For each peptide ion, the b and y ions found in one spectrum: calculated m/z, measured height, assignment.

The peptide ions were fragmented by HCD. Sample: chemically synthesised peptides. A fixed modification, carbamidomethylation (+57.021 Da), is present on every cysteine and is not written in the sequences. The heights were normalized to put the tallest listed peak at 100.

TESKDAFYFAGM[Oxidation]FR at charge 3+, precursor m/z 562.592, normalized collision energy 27
175.1190 / 1 y1+, 231.0975 / 12 b2+, 263.6258 / 2 y4++
299.1443 / 10 y5++, 322.1874 / 3 y2+, 372.6785 / 19 y6++
390.1821 / 4 b7++, 454.2102 / 3 y7++, 469.2228 / 5 y3+
471.7138 / 7 b8++, 526.2442 / 75 y4+, 545.2480 / 4 b9++
561.2515 / 4 b5+, 597.2814 / 100 y5+, 632.2886 / 6 b6+
728.3399 / 14 y12++, 744.3497 / 64 y6+, 779.3570 / 45 b7+
907.4131 / 12 y7+, 942.4203 / 47 b8+, 1054.4814 / 2 y8+
1089.4888 / 4 b9+

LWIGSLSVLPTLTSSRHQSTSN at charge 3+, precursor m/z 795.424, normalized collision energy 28
133.0608 / 1 y1+, 300.1707 / 100 b2+, 413.2547 / 5 b3+
470.2762 / 3 b4+, 536.2311 / 3 y5+, 708.3473 / 44 y13++
764.8893 / 21 y14++, 814.4235 / 4 y15++, 857.9396 / 19 y16++
914.4816 / 7 y17++, 916.4232 / 4 y8+, 957.9976 / 9 y18++
986.5084 / 33 y19++, 1003.4551 / 18 y9+, 1043.0504 / 29 y20++
1104.5028 / 10 y10+, 1217.5869 / 4 y11+, 1415.6874 / 47 y13+
1528.7714 / 11 y14+, 1714.8718 / 2 y16+

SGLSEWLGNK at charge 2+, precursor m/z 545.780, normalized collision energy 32
145.0608 / 10 b2+, 147.1128 / 8 y1+, 258.1448 / 18 b3+
261.1557 / 9 y2+, 318.1772 / 38 y3+, 345.1768 / 7 b4+
417.2112 / 1 y7++, 431.2613 / 23 y4+, 473.7533 / 2 y8++
474.2195 / 2 b5+, 617.3406 / 35 y5+, 660.2988 / 2 b6+
746.3832 / 27 y6+, 773.3828 / 2 b7+, 830.4043 / 1 b8+
833.4152 / 100 y7+, 944.4472 / 1 b9+, 946.4993 / 9 y8+
1003.5208 / 5 y9+

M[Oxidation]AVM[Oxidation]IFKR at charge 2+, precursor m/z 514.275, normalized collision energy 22
175.1190 / 55 y1+, 219.0798 / 55 b2+, 303.2139 / 22 y2+
318.1482 / 73 b3+, 405.2387 / 29 y6++, 450.2823 / 100 y3+
465.1836 / 20 b4+, 563.3664 / 30 y4+, 578.2676 / 19 b5+
710.4018 / 91 y5+, 809.4702 / 59 y6+, 853.4310 / 14 b7+
880.5073 / 15 y7+